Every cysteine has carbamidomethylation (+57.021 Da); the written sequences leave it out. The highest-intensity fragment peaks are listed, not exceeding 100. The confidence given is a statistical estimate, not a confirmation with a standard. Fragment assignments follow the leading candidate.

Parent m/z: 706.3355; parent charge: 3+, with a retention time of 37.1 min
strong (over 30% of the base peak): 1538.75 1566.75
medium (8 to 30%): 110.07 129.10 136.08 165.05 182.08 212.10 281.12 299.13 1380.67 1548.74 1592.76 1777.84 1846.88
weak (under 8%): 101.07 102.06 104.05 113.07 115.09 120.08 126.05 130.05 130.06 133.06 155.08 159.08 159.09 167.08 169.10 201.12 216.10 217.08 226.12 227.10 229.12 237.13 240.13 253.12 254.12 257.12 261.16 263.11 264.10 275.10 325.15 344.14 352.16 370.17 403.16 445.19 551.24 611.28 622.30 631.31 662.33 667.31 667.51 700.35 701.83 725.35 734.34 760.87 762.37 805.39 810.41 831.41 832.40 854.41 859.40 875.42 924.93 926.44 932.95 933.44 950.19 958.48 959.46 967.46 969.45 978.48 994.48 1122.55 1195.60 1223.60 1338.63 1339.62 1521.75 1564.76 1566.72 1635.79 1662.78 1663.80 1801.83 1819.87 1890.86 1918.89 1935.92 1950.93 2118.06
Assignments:
  182.08 y1
  253.12 y2
  551.24 y5
  229.12 b2
  344.14 b3
  445.19 b4
  662.33 b12^2+
  1380.67 b13
  1566.75 b14
  1663.80 b15
  832.40 b15^2+
  1777.84 b16
  1935.92 b18
  1548.74 b14-18
  1846.88 b17-18
  1918.89 b18-17
  959.46 b18-18^2+
  201.12 a2
  1538.75 a14
  159.08 internal SA
  212.10 internal PN
  217.08 internal DT
  237.13 internal VH
  281.12 internal PNS-18
  299.13 internal PNS
  370.17 internal PNSA
  102.06 E immonium
  110.07 H immonium
  136.08 Y immonium
  159.09 W immonium
Peptide: VEDTKKGVHAEEGWPNSAY
ID confidence: 99%
Chemical formula: C93H137N25O32
Theoretical neutral mass: 2115.9861 Da
Mass error: -0.7 ppm
Matched intensity: 60%
Bond coverage: 10 of 18
Source protein: Carbonyl reductase [NADPH] 1 (Cbr1, P48758)
Residues: 176-194
Protein's organism: Mus musculus
Neutral mass: 2115.985 Da
Order taken from the database: V1-E2, K5-E12

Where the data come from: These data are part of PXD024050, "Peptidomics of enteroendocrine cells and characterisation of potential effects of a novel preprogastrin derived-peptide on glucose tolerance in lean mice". Species of origin: Mus musculus. Data were acquired on peptides that had not been treated with a protease. The experiment used Q Exactive as its mass spectrometer.